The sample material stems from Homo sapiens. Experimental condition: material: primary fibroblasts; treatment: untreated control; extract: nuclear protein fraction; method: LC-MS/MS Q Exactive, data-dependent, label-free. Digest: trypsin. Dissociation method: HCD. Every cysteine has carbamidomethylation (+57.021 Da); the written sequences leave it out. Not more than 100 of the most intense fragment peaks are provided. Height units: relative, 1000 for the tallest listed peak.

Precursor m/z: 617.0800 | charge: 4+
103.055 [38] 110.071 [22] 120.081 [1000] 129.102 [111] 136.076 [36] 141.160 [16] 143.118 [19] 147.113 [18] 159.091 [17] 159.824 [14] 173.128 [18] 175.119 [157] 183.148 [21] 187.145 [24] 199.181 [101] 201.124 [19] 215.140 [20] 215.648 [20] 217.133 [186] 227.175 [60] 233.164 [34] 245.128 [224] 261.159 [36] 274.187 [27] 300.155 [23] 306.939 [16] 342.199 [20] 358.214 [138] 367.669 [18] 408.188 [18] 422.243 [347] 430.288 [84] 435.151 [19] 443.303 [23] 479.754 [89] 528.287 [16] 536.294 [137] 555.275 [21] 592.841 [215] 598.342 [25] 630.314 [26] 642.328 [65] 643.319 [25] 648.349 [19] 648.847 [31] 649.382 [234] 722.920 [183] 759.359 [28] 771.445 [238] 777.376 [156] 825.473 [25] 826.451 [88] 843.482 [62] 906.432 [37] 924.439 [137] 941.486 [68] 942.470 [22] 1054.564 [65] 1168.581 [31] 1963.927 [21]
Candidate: KTLDDGFFPFIILDAINDRVR - 90%
PTMs: none
Observed mass: 2464.291 Da
Explained peaks: 120.08 (immonium F), 422.24 (y7^2), 771.45 (y13^2), 649.38 (y11^2), 245.13 (int FP), 592.84 (y10^2), 217.13 (int FP-28), 722.92 (y12^2), 175.12 (y1), 777.38 (b7), 358.21 (int PFI), 536.29 (y9^2), 924.44 (b8), 199.18 (int II-28), 479.75 (y8^2), 826.45 (y7-17), 430.29 (y3), 941.49 (y8-17), 1054.56 (y9-17), 642.33 (y5-17), 843.48 (y7), 227.18 (int II), 906.43 (b8-18), 261.16 (int FI), 233.16 (int FI-28), 1168.58 (b10), 759.36 (b7-18), 274.19 (y2), 630.31 (b6), 825.47 (y7-18), 187.15 (int TL-28), 300.16 (int LDA), 555.28 (b5-18), 215.14 (int TL), 215.65 (y3^2), 435.15 (int DDGF), 528.29 (y4-17)